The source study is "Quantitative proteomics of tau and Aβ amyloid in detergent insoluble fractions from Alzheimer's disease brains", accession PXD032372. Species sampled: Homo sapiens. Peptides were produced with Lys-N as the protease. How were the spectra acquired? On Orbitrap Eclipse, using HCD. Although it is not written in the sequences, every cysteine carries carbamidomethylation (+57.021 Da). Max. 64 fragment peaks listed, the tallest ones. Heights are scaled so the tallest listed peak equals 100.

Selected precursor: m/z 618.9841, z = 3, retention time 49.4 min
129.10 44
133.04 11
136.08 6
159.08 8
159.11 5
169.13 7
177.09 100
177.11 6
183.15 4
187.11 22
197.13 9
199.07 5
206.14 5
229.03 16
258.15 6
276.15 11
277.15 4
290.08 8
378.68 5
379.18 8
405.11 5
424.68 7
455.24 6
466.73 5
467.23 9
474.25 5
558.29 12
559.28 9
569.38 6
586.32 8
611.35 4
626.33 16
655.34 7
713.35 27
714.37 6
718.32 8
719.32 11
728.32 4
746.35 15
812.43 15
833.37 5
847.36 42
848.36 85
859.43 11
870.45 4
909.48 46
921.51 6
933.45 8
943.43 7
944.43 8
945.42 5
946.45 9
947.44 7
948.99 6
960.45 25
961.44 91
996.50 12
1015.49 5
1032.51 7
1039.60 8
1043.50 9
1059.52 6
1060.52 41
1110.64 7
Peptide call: KAASVECISPVSPRAPDA
Match confidence: high
Modified residues: only the fixed ones
Calculated mass: 1853.9305 Da
Precursor mass error: -0.0 ppm
Cleavages seen: 7 of 17
Source protein: SHC-transforming protein 3 (SHC3, Q92529)
Location: 471-488
Organism: Homo sapiens
Observed mass: 1853.930 Da
Order not fixed by the main ion series: K1-E6, P13-A18
Assignments: 626.33 = y6+, 713.35 = y7+, 812.43 = y8+, 909.48 = y9+, 455.24 = y9++, 996.50 = y10+, 586.32 = b6+, 746.35 = b7+, 859.43 = b8+, 946.45 = b9+, 1043.50 = b10+, 655.34 = b13-NH3++, 133.04 = imm(C(cam))
Probable second peptide in the scan: KNSLDCEIVSA/2 at m/z 618.30, with 177.09 = y2+, 276.15 = y3+, 558.29 = b5+, 718.32 = b6+, 847.36 = b7+, 960.45 = b8+